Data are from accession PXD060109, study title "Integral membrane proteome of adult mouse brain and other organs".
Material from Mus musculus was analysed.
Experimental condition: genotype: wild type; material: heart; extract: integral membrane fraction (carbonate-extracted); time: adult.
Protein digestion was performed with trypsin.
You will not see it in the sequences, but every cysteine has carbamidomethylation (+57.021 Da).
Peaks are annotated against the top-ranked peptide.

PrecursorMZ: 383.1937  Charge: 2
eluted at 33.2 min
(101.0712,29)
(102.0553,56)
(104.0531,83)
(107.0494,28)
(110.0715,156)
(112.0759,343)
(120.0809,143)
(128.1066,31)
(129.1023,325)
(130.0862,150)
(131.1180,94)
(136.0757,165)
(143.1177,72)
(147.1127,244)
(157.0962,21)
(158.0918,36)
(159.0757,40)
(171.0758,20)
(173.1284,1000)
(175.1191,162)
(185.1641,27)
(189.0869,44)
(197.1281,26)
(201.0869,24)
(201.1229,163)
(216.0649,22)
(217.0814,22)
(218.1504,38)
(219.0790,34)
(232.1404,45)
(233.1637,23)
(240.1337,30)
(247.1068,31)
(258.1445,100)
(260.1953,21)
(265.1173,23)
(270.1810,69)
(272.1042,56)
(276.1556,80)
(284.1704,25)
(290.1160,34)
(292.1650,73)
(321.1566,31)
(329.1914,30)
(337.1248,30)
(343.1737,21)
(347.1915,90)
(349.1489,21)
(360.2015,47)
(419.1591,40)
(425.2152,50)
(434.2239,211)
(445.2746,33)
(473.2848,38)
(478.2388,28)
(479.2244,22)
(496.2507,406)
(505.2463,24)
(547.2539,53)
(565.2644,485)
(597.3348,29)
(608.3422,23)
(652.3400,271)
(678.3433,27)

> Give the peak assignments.
147.1127 y1+; 276.1556 y2+; 347.1915 y3+; 434.2239 y4+; 565.2644 y5+; 678.3433 y6+; 201.1229 b2+; 129.1023 y1-H2O+; 130.0862 y1-NH3+; 258.1445 y2-H2O+; 547.2539 y5-H2O+; 173.1284 a2+; 159.0757 int SA; 201.0869 int AE; 219.0790 int MS; 272.1042 int MSA-H2O; 290.1160 int MSA; 419.1591 int MSAE; 102.0553 immonium E; 104.0531 immonium M

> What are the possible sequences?
SLMSAEK
ID confidence: secure, 99%